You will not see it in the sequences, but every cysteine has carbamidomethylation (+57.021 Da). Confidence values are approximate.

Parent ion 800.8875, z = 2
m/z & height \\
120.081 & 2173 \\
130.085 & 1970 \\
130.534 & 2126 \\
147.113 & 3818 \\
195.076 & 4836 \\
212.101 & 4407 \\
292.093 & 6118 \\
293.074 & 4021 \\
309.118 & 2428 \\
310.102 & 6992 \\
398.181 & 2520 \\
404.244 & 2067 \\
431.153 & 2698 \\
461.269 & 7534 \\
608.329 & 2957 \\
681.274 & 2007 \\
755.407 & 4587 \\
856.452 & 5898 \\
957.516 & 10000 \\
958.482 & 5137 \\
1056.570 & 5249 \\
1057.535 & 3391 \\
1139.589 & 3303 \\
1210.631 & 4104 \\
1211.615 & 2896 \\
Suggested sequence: NPDAM(ox)VTTFFGGSIK (prob. 0.99)
Mods: oxidation on M5 | Molecular formula: C71H109N17O23S | Theoretical neutral mass: 1599.7603 Da | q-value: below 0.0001 | Taxon: Streptococcus pneumoniae | Observed mass: 1599.760 Da
Peak assignments:
120.081	imm. F
130.085	y1-NH3
147.113	y1
195.076	b2-NH3
212.101	b2
309.118	b3-H2O
310.102	b3-NH3
404.244	y4
461.269	y5
608.329	y6
755.407	y7
856.452	y8
957.516	y9
1056.570	y10

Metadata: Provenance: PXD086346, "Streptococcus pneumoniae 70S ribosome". Taxonomy: Streptococcus pneumoniae TIGR4. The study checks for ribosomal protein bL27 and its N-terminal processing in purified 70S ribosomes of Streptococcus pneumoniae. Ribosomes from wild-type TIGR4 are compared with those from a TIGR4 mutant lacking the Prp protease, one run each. Experimental condition: strain: TIGR4; material: purified 70S ribosome; genotype: wild type; extract: in-gel trypsin digest, three gel slices. The protease used was trypsin. Instrument: Q Exactive HF.